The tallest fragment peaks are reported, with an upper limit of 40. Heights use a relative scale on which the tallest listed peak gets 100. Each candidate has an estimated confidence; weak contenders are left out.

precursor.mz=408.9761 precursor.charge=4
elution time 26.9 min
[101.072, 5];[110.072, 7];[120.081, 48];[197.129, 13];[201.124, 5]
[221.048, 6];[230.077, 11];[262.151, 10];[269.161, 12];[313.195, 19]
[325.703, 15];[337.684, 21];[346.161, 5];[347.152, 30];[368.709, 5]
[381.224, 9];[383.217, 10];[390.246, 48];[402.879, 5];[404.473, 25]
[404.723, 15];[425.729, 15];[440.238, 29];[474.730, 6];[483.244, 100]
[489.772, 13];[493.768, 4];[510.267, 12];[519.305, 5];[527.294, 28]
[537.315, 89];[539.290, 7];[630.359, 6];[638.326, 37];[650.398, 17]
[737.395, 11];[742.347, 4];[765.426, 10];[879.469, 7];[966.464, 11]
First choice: QLREQVNDLFSRK, 0.99
PTMs: none
Formula: C70H117N23O22
Calculated monoisotopic mass: 1631.8744 Da
Precursor error: +0.6 ppm
Intensity explained: 80%
Observed mass: 1631.875 Da
Peak assignments: 390.25 y3+ +SRK, 537.32 y4+ +F, 269.16 y4++, 650.40 y5+ +L, 325.70 y5++, 765.43 y6+ +D, 383.22 y6++, 879.47 y7+ +N, 440.24 y7++, 489.77 y8++ +V, 527.29 b4+, 519.31 y4-H2O+, 381.22 b3-NH3+, 510.27 b4-NH3+, 638.33 b5-NH3+, 737.40 b6-NH3+, 368.71 b6-H2O++, 425.73 b7-H2O++, 966.46 b8-NH3+, 483.24 b8-H2O++, 101.07 a1+, 404.47 p-H2O++++, 404.72 p-NH3++++, 230.08 int(ND), 120.08 imm. F

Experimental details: Sample species: Homo sapiens. Proteins were subjected to digestion with trypsin. Peptides were fragmented with HCD.